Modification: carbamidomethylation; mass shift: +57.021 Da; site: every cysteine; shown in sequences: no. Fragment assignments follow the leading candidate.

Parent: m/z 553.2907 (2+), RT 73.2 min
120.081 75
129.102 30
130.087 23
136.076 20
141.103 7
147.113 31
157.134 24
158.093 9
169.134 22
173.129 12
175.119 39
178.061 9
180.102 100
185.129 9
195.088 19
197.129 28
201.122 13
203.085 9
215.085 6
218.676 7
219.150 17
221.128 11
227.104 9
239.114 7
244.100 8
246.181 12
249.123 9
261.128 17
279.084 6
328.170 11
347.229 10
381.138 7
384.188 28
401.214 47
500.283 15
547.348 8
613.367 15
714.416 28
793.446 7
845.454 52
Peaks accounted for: 845.454 -> y(7), 401.214 -> y(3), 175.119 -> y(1), 714.416 -> y(6), 384.188 -> y(3)-NH3, 197.129 -> b(2)-CH4SO, 261.128 -> b(2), 613.367 -> y(5), 500.283 -> y(4), 328.170 -> b(3)-CH4SO, 158.093 -> y(1)-NH3
Potential peptides:
#1 LM(ox)MTLVPER [very strong, 99%]
Mods: oxidation on M2
Elemental formula: C47H84N12O14S2
Bond coverage: 6 of 8
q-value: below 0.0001
Protein match: DNA-directed RNA polymerase subunit beta (rpoB, B4EYU9)
Taxon: Proteus mirabilis
Neutral mass: 1104.567 Da
Order not fixed by the main ion series: L1-M2, P7-E8

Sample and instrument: The study's record names Candida albicans and Proteus mirabilis HI4320. The sample: strain: HI4320; medium: KBM cell culture medium; treatment: none (unconditioned medium); time: 5 h. Digestion was done with trypsin. Mass spectrometer: Q Exactive HF.